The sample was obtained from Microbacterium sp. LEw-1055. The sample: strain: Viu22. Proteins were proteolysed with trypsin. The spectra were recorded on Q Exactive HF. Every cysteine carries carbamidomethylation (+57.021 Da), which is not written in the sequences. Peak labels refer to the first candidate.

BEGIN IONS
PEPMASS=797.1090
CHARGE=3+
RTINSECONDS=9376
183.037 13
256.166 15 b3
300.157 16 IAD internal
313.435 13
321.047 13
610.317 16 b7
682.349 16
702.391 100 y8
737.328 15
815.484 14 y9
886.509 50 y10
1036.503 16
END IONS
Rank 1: AALPEGAPDAVIADLVAIGSAVAAAR
Confidence: tentative
Measured neutral mass: 2388.305 Da